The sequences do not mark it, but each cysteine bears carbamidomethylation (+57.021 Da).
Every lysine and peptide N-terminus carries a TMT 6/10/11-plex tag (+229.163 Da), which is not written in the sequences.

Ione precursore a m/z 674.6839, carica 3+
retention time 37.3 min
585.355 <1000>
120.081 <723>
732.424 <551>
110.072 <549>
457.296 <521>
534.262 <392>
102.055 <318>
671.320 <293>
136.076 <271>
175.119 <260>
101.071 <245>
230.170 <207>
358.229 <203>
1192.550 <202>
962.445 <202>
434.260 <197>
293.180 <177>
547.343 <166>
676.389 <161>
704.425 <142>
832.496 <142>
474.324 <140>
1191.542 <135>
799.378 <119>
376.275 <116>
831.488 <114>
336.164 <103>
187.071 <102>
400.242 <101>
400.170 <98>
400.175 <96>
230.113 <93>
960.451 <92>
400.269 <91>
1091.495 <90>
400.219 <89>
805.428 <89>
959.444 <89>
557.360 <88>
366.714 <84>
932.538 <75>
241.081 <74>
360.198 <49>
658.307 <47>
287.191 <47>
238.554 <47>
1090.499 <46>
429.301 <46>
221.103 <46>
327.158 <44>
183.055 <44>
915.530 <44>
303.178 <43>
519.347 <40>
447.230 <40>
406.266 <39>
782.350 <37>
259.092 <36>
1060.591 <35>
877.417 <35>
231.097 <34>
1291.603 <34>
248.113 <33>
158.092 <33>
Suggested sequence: GAVQFVTQYQHSSGQR 99%
Precursor error: +0.8 ppm
Share of listed intensity explained: 68%
Cleavages seen: 15 of 15
Species: Rattus norvegicus
Measured neutral mass: 2021.030 Da
Fragment matches: [(101.071, "immonium Q"), (110.072, "immonium H"), (120.081, "immonium F"), (136.076, "immonium Y"), (158.092, "y1-NH3"), (175.119, "y1"), (230.113, "TQ internal"), (230.170, "tag ion"), (287.191, "b1"), (303.178, "y2"), (327.158, "y6-H2O(2+)"), (336.164, "y6(2+)"), (358.229, "b2"), (360.198, "y3"), (429.301, "a3"), (447.230, "y4"), (457.296, "b3"), (534.262, "y5"), (557.360, "a4"), (585.355, "b4"), (671.320, "y6"), (704.425, "a5"), (732.424, "b5"), (782.350, "y7-NH3"), (799.378, "y7"), (831.488, "b6"), (932.538, "b7"), (962.445, "y8"), (1060.591, "b8"), (1090.499, "y9"), (1191.542, "y10")]

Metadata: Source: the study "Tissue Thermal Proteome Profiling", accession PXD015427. Species of origin: Rattus norvegicus. Peptides were generated by digestion with trypsin. Setup: Q Exactive, HCD.